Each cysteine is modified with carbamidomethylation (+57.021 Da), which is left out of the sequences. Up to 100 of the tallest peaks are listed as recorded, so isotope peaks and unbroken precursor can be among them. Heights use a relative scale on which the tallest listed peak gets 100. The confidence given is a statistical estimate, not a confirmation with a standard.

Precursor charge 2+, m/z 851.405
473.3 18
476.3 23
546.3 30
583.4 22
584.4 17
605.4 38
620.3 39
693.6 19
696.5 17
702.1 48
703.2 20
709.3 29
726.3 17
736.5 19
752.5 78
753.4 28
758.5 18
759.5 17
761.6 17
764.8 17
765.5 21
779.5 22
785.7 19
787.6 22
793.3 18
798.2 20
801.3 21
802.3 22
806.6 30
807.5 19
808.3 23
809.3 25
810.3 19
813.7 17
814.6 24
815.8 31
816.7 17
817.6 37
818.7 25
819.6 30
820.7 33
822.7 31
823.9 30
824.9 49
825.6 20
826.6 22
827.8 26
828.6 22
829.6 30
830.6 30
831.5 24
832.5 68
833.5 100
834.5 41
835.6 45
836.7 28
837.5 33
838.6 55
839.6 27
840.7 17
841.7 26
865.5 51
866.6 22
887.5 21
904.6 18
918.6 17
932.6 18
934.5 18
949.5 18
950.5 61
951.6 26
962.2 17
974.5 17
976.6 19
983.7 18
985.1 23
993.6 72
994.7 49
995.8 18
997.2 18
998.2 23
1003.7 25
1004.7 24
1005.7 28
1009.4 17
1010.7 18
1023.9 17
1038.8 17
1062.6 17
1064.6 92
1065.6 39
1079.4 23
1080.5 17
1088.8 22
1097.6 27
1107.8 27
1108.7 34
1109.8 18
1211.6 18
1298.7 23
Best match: [Acetyl]-MTESFAQLFEESLK (confidence 0.99)
PTMs: acetylation on the N-terminus; Cleavages seen: 7 of 13; Residues whose order the peaks leave open: M1-E3, S4-F5, E11-K14
Assignments: 473.3 b4-H2O, 476.3 y4, 605.4 y5, 620.3 b5-H2O, 709.3 b6, 752.5 y6, 753.4 y6 13C, 837.5 b7, 865.5 y7, 866.6 y7 13C, 950.5 b8, 951.6 b8 13C, 993.6 y8, 994.7 y8 13C, 1064.6 y9, 1065.6 y9 13C, 1097.6 b9, 1298.7 y11

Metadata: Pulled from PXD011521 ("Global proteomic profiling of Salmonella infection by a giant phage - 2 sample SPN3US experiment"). The proteins underwent trypsin digestion. The measurements were made on LTQ Orbitrap Velos. The fragment scans are low resolution (about ±0.5 m/z).